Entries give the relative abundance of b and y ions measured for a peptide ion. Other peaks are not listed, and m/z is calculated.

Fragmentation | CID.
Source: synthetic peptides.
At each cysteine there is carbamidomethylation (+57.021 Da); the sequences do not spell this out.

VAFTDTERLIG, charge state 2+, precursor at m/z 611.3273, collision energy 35
> m/z 1051.542: 0.050 <y9>
> m/z 1033.531: 0.540 <b9>
> m/z 920.447: 0.070 <b8>
> m/z 904.473: 0.070 <y8>
> m/z 803.426: 0.080 <y7>
> m/z 764.346: 0.020 <b7>
> m/z 688.399: 0.060 <y6>
> m/z 635.304: 0.010 <b6>
> m/z 587.351: 0.050 <y5>
> m/z 573.811: 1.000 <b10++>
> m/z 561.793: 0.030 <y10++>
> m/z 534.256: 0.050 <b5>
> m/z 526.275: 0.090 <y9++>
> m/z 517.269: 0.520 <b9++>
> m/z 460.727: 0.140 <b8++>
> m/z 458.309: 0.030 <y4>
> m/z 419.229: 0.020 <b4>
> m/z 318.181: 0.010 <b3>
> m/z 302.207: 0.010 <y3>
> m/z 189.123: 0.020 <y2>

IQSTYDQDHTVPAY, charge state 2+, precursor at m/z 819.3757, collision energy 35
> m/z 1396.602: 0.120 <y12>
> m/z 1309.570: 0.030 <y11>
> m/z 1288.580: 1.000 <b11>
> m/z 1208.522: 0.030 <y10>
> m/z 1189.512: 0.020 <b10>
> m/z 1045.458: 0.040 <y9>
> m/z 930.432: 0.030 <y8>
> m/z 802.373: 0.030 <y7>
> m/z 762.834: 0.020 <y13++>
> m/z 728.839: 0.160 <b13++>
> m/z 708.320: 0.020 <b6>
> m/z 698.804: 0.030 <y12++>
> m/z 693.320: 0.020 <b12++>
> m/z 687.346: 0.010 <y6>
> m/z 644.794: 0.030 <b11++>
> m/z 593.293: 0.010 <b5>
> m/z 350.171: 0.380 <y3>
> m/z 253.118: 0.010 <y2>

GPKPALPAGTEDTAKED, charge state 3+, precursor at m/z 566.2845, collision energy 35
> m/z 1036.443: 0.010 <y10>
> m/z 1019.552: 0.020 <b11>
> m/z 965.406: 0.040 <y9>
> m/z 908.384: 0.020 <y8>
> m/z 890.509: 0.020 <b10>
> m/z 807.337: 0.080 <y7>
> m/z 789.462: 0.050 <b9>
> m/z 782.404: 0.830 <b16++>
> m/z 732.440: 0.130 <b8>
> m/z 717.883: 1.000 <b15++>
> m/z 707.838: 0.010 <y14++>
> m/z 678.294: 0.240 <y6>
> m/z 653.836: 0.110 <b14++>
> m/z 618.317: 0.100 <b13++>
> m/z 564.350: 0.030 <b6>
> m/z 510.280: 0.200 <b11++>
> m/z 483.207: 0.070 <y9++>
> m/z 462.219: 0.080 <y4>
> m/z 454.696: 0.050 <y8++>
> m/z 451.266: 0.030 <b5>
> m/z 445.758: 0.120 <b10++>
> m/z 404.172: 0.020 <y7++>
> m/z 395.235: 0.070 <b9++>
> m/z 391.182: 0.140 <y3>
> m/z 366.724: 0.090 <b8++>
> m/z 331.205: 0.090 <b7++>
> m/z 283.176: 0.040 <b3>
> m/z 282.679: 0.070 <b6++>
> m/z 263.087: 0.100 <y2>
> m/z 226.137: 0.020 <b5++>